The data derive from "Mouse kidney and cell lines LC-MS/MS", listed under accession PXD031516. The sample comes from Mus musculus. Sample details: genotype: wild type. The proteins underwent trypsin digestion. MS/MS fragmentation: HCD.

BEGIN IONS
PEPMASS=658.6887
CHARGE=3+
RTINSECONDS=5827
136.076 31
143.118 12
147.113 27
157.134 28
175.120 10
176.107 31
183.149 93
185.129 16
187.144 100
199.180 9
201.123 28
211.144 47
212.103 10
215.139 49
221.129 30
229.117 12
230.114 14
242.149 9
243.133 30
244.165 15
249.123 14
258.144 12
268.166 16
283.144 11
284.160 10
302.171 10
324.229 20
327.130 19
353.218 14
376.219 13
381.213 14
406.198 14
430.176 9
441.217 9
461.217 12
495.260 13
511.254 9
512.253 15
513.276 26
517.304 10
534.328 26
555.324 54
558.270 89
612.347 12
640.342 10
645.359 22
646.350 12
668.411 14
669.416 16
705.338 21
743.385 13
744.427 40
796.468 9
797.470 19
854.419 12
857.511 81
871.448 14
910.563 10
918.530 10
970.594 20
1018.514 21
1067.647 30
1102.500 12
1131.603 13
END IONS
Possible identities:
1. LAQTLSTQLFQMVHTQK | 0.99
Mods: none | Chemical formula: C87H144N24O26S | Calculated mass: 1973.0404 Da | Precursor error: +1.9 ppm | Share of listed intensity explained: 14%
Fragment annotation: 147.113 is y1+, 376.219 is y3+, 513.276 is y4+, 612.347 is y5+, 743.385 is y6+, 871.448 is y7+, 1018.514 is y8+, 1131.603 is y9+, 185.129 is b2+, 258.144 is y2-NH3+, 854.419 is y7-NH3+, 157.134 is a2+